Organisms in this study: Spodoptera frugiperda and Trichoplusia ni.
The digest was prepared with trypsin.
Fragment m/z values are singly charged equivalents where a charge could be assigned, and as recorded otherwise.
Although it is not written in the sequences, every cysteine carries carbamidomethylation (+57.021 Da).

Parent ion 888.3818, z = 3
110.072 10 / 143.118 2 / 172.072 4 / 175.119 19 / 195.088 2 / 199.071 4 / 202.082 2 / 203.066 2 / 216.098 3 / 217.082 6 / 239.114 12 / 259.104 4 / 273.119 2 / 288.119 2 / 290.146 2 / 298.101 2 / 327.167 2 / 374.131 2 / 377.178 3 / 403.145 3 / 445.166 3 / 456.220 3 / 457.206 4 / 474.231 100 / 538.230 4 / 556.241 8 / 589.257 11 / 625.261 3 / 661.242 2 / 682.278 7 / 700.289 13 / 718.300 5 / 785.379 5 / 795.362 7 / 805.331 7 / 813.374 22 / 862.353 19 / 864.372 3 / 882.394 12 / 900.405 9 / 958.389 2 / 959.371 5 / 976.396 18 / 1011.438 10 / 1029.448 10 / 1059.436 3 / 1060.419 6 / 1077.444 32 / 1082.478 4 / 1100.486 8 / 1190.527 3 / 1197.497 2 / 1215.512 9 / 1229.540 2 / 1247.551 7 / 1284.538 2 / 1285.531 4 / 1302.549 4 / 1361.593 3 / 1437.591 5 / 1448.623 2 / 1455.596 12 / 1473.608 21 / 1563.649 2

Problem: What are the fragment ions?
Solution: {"175.119": "y1+ +R", "290.146": "y2+ +D", "377.178": "y3+ +S", "474.231": "y4+ +P", "589.257": "y5+ +D", "718.300": "y6+ +E", "805.331": "y7+ +S", "862.353": "y8+ +G", "976.396": "y9+ +N", "1077.444": "y10+ +T", "1190.527": "y11+ +L", "1247.551": "y12+ +G", "1361.593": "y13+ +N", "1448.623": "y14+ +S", "1563.649": "y15+ +D", "239.114": "b2+ +HT", "556.241": "b5+ +STE", "700.289": "b7+ +SG", "813.374": "b8+ +L", "900.405": "b9+ +S", "1029.448": "b10+ +E", "1100.486": "b11+ +A", "1215.512": "b12+ +D", "1302.549": "b13+ +S", "1473.608": "b15+ +NG", "273.119": "y2-NH3+", "456.220": "y4-H2O+", "457.206": "y4-NH3+", "958.389": "y9-H2O+", "959.371": "y9-NH3+", "1059.436": "y10-H2O+", "1060.419": "y10-NH3+", "1229.540": "y12-H2O+", "538.230": "b5-H2O+", "625.261": "b6-H2O+", "682.278": "b7-H2O+", "795.362": "b8-H2O+", "1011.438": "b10-H2O+", "1082.478": "b11-H2O+", "1197.497": "b12-H2O+", "1284.538": "b13-H2O+", "1455.596": "b15-H2O+", "785.379": "a8+", "172.072": "internal-NG", "199.071": "internal-ES-H2O", "202.082": "internal-SN", "203.066": "internal-DS", "216.098": "internal-TN", "217.082": "internal-ES", "259.104": "internal-SNG", "288.119": "internal-SEA", "374.131": "internal-DSNG", "403.145": "internal-SEAD", "110.072": "immonium H"}

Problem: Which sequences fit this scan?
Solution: HTSTESGLSEADSNGLTNGSEDPSDR (confidence 0.99)